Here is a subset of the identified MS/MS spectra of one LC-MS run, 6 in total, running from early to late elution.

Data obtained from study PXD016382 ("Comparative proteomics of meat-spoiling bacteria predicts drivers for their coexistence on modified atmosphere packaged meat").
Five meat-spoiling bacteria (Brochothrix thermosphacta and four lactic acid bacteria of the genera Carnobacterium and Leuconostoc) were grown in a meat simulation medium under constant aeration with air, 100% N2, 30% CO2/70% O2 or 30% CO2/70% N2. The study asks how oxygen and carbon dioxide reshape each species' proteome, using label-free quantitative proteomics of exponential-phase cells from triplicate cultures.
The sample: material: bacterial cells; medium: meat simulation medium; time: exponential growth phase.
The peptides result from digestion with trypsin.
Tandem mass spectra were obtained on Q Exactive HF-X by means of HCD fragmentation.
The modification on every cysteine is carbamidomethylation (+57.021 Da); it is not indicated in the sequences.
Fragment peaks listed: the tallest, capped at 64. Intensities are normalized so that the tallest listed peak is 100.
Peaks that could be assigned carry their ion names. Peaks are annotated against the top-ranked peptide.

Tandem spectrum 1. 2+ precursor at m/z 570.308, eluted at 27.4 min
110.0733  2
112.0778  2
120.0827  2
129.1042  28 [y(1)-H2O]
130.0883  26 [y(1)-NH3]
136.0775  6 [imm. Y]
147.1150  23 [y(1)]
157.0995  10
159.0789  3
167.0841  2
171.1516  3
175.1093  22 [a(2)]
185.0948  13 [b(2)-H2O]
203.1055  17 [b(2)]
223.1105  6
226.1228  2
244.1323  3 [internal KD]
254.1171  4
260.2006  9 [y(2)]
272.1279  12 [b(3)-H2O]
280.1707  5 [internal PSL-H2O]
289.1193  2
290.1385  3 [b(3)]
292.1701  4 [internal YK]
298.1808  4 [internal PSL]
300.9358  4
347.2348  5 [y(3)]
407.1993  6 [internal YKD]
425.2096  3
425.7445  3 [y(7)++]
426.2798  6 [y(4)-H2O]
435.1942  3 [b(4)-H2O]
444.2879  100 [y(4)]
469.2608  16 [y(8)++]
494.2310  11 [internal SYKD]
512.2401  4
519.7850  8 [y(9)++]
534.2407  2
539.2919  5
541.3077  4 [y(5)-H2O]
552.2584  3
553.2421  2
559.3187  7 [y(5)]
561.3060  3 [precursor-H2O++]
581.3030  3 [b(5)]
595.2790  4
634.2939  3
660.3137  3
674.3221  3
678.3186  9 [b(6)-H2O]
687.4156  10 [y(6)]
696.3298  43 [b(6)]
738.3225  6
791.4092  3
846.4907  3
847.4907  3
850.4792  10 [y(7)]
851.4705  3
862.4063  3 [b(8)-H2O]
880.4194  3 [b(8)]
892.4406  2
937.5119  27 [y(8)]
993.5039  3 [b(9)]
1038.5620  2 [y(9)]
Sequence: TTSYKDPSLK (0.99)
Mods: none | Chemical formula: C50H82N12O18 | Monoisotopic mass: 1138.5870 Da | Taxon: Carnobacterium maltaromaticum | Order not shown by the fragments: none

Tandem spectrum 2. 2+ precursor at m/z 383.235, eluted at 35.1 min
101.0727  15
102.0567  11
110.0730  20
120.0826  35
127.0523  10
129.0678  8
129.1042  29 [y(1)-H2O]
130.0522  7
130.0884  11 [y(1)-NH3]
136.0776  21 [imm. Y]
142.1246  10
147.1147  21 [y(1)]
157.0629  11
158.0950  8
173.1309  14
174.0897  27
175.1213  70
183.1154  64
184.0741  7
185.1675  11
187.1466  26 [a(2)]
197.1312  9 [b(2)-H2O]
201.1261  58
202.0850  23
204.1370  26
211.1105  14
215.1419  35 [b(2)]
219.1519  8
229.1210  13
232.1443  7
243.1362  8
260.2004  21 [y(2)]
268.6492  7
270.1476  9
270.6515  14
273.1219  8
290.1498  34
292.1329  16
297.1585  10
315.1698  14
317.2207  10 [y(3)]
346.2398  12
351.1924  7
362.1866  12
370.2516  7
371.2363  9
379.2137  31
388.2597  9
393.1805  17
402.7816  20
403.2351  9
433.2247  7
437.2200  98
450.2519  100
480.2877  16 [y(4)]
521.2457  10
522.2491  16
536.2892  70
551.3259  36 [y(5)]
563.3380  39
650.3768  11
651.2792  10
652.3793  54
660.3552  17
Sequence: TLAYGLK (0.90)
Mods: none | Chemical formula: C36H60N8O10 | Monoisotopic mass: 764.4432 Da | Order not shown by the fragments: T1-L2
Likely also present: NSIAGFR/2 at m/z 382.71, with y(1) 175.1213, b(2) 202.0850, b(3) 315.1698, y(3) 379.2137, y(4) 450.2519, y(5) 563.3380

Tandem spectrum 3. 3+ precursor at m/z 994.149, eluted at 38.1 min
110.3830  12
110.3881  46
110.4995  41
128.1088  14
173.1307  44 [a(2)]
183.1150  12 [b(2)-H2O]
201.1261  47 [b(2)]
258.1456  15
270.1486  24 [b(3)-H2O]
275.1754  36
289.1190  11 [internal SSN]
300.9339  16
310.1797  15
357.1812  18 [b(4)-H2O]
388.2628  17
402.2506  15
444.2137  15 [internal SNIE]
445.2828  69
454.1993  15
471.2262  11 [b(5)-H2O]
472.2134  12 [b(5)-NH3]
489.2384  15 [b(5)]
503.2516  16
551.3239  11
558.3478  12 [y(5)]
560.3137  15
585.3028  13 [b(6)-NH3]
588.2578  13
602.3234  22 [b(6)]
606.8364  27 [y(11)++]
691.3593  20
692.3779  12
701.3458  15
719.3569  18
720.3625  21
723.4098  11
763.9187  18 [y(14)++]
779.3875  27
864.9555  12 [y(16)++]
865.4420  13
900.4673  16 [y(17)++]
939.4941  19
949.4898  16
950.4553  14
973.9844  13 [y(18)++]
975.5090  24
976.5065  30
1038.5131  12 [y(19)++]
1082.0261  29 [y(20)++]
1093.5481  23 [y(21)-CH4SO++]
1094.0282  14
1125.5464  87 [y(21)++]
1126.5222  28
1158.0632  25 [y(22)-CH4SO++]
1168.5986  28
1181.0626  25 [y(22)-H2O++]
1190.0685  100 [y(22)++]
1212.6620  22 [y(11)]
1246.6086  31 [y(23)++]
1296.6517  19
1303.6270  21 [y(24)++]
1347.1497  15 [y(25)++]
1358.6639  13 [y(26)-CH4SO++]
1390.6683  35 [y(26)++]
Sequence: VTSSNIESSEM[+15.9949]ASDSNIGPYSHLRPASK (0.90)
Mods: oxidation on M11 | Chemical formula: C123H198N36O48S | Monoisotopic mass: 2979.3880 Da | Taxon: Carnobacterium maltaromaticum | Order not shown by the fragments: V1-T2, S13-D14, S15-I17, G18-L23, R24-K28

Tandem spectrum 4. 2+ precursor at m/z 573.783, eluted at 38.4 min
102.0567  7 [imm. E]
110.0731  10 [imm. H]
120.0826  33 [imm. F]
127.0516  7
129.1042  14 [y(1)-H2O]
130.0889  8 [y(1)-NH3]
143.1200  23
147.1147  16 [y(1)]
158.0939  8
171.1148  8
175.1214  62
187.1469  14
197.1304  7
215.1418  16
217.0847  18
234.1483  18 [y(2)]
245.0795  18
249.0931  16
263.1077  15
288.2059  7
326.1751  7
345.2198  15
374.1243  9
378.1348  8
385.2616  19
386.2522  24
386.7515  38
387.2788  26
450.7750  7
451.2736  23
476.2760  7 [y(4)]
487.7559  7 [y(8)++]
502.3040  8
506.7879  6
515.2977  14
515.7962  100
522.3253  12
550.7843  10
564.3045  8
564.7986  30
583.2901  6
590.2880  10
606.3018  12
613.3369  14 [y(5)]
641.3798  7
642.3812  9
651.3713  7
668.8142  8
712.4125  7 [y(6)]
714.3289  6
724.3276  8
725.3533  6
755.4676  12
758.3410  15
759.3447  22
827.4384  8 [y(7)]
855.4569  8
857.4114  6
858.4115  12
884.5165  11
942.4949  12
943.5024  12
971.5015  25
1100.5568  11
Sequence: GDFDVHLESK (0.90)
Mods: none | Chemical formula: C50H75N13O18 | Monoisotopic mass: 1145.5353 Da | Taxon: Carnobacterium maltaromaticum | Order not shown by the fragments: G1-D2, L7-E8
Likely also present: DEEIRDVIR/2 at m/z 572.81, with y(1) 175.1214, b(2) 245.0795, y(2) 288.2059, b(3) 374.1243, y(3) 387.2788, y(4) 502.3040, b(6) 758.3410, b(7) 857.4114

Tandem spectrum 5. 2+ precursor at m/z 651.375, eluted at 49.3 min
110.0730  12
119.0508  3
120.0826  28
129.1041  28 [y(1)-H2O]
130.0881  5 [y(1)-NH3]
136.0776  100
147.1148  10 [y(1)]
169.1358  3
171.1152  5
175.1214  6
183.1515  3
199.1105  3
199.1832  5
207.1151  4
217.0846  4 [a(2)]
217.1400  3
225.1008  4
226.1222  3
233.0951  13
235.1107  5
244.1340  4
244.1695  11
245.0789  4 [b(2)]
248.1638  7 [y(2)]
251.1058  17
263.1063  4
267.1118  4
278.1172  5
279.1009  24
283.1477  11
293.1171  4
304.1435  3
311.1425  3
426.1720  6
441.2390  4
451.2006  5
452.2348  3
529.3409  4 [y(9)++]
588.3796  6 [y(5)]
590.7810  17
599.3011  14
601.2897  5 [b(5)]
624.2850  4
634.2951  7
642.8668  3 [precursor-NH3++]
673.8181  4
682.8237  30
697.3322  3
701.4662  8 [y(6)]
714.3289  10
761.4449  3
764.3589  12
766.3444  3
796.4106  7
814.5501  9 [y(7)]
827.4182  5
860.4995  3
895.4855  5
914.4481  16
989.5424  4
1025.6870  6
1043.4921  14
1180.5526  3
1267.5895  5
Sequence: DEDKLILNLTK (0.90)
Mods: none | Chemical formula: C57H100N14O20 | Monoisotopic mass: 1300.7238 Da | Taxon: Carnobacterium maltaromaticum | Order not shown by the fragments: D1-E2, D3-K4, L7-L9
Likely also present: YDFYPSHESIDFYNR/3 at m/z 651.63, with y(1) 175.1214, b(2) 279.1009, b(3) 426.1720, y(4) 599.3011, y(5) 714.3289, y(6) 827.4182, y(7) 914.4481, y(8) 1043.4921, y(9) 1180.5526, y(10) 1267.5895

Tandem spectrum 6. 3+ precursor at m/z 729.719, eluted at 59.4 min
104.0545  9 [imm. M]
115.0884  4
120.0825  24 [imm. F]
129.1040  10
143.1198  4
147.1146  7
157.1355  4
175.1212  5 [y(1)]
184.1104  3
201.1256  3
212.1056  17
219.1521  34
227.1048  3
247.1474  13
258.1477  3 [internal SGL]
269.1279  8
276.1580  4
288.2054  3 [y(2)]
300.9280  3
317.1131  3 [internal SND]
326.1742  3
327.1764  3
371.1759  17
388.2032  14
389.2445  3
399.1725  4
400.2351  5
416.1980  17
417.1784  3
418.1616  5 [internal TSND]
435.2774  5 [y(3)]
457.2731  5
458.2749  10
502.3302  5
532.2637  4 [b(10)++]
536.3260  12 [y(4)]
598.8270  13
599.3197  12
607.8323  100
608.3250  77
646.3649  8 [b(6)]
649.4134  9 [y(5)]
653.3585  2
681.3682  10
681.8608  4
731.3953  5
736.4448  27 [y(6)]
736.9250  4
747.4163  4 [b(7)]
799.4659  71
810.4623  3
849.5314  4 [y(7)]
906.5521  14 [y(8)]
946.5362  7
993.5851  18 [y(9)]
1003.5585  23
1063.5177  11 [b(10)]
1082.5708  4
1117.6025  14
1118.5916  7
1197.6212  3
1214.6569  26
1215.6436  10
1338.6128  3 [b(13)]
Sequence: KVGDFVTSNDMSGLSLTFLR (0.99)
Mods: none | Chemical formula: C96H155N25O31S | Monoisotopic mass: 2186.1042 Da | Taxon: Carnobacterium maltaromaticum | Order not shown by the fragments: K1-V6, S8-D10